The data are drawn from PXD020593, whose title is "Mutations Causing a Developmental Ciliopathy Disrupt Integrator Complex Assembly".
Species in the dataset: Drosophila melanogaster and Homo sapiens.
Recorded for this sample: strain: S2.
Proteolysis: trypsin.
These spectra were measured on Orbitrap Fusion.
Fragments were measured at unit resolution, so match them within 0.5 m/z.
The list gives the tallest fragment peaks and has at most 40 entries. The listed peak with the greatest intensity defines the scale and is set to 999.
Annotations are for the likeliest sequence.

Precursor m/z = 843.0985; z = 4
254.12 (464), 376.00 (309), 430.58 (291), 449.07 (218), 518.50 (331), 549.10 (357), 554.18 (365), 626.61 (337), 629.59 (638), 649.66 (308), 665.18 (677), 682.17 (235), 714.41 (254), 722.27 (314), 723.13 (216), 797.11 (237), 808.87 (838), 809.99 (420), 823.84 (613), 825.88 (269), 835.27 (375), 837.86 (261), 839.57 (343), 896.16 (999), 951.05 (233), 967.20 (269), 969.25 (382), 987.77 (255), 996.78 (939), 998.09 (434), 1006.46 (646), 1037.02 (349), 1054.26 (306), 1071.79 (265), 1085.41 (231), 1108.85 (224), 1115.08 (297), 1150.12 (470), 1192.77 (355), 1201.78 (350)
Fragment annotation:
376.00: y3 +TQK
665.18: y6 +SSD
722.27: y7 +G
896.16: y9 +SS
449.07: y9^2
967.20: y10 +A
1054.26: y11 +S
839.57: y18^2
254.12: b2 +RP
969.25: b9
1115.08: b23^2
1201.78: b25^2 +SS
837.86: b17-H2O^2
1071.79: y34^3 or b22^2
Putative peptide: RPHESSTSSSSTSGC(+57.02)SGSGSSMSSSASSGSSDTQK 90%
Error: +1.4 ppm; Share of listed intensity explained: 35%; Bonds covered: 10 of 34